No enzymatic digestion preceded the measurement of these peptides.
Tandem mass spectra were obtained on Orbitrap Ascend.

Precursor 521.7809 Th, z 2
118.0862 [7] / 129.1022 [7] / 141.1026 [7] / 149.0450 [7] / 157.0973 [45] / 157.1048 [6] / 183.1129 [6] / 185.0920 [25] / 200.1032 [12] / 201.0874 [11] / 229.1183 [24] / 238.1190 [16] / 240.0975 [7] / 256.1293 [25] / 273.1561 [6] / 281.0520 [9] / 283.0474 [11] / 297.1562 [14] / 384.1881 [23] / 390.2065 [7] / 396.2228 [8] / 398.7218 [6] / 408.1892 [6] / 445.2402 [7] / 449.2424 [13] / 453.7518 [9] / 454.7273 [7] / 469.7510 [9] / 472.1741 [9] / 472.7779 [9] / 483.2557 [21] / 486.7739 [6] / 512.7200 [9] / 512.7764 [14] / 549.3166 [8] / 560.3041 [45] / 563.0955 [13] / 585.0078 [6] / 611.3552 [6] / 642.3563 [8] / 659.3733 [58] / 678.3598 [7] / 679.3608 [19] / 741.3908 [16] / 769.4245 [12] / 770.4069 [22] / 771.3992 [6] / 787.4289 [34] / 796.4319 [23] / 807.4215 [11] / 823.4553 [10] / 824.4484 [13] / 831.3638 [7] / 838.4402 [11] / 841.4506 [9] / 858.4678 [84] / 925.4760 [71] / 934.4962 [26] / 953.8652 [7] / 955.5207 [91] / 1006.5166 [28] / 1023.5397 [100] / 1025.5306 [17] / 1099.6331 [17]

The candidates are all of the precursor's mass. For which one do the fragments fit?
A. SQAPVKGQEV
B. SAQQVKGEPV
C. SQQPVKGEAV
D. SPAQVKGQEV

It's D: SPAQVKGQEV.

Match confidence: 99%
Interpreted peaks: y1+ 118.0862, y5+ 560.3041, y6+ 659.3733, y7+ 787.4289, y8+ 858.4678, y9+ 955.5207, b2+ 185.0920, b3+ 256.1293, b4+ 384.1881, b5+ 483.2557, b6+ 611.3552, b8+ 796.4319, b8++ 398.7218, b9+ 925.4760, y2-H2O+ 229.1183, y7-H2O+ 769.4245, y7-NH3+ 770.4069, y9-NH3++ 469.7510, b3-H2O+ 238.1190, b8-NH3++ 390.2065, b9-NH3++ 454.7273, a2+ 157.0973, p-H2O++ 512.7764, int(AQ) 200.1032, int(PAQ) 297.1562, int(PAQV) 396.2228